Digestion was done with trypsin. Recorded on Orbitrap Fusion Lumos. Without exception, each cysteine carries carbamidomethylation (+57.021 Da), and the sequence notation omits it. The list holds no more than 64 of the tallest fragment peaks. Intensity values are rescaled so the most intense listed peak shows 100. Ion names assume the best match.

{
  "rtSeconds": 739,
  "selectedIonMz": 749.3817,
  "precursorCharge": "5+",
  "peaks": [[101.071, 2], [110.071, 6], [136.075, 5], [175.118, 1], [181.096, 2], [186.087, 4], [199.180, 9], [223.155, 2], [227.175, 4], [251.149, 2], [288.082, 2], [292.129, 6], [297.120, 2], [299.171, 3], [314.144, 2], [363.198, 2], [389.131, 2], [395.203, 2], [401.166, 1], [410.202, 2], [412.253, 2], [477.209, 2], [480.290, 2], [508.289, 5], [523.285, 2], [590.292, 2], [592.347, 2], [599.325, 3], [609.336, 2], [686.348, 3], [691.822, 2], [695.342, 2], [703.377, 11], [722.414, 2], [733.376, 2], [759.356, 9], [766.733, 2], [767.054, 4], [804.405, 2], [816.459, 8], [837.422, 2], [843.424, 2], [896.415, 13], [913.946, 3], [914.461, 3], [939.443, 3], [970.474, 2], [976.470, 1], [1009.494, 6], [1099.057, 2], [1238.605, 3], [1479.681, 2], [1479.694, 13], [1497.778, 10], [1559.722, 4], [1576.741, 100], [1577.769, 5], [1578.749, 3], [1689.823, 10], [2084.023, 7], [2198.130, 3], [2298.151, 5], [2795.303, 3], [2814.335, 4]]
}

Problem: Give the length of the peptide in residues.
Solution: Its length is 33 residues.

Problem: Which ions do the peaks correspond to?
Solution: imm Q 101.071; imm H 110.071; imm Y 136.075; y1 175.118; internal QG 186.087; a2 199.180; internal LH-CO 223.155; b2 227.175; internal LH 251.149; internal GDD 288.082; internal YQ 292.129; internal GQL 299.171; internal QGQ 314.144; y3 363.198; internal GDDT 389.131; internal GSLH 395.203; internal LGDD 401.166; internal GQLL 412.253; internal YQGQ 477.209; y5 599.325; b6-NH3 686.348; y11++ 691.822; y18+++ 695.342; b6 703.377; y6 759.356; b7 816.459; y7 896.415; y15++ 913.946; y26+++ 976.470; y8 1009.494; y19++ 1099.057; y12 1479.694; y13-NH3 1559.722; y13 1576.741; y14 1689.823; y18 2084.023; y20 2298.151; y25 2814.335

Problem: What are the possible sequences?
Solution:
#1 LIYQGQLLGDDTQTLGSLHLPPNCVLHCHVSTR: 0.99

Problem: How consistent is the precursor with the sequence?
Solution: The calculated m/z is 749.3817, so the error is 0.0 ppm.

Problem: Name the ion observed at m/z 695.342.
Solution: Ion: y18+++. m/z: 695.342. Corresponds to the last 18 residues (GSLHLPPNCVLHCHVSTR), charge 3+.

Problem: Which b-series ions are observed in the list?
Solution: b2, b6 and b7.

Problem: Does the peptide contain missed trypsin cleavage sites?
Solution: Missed cleavages: none.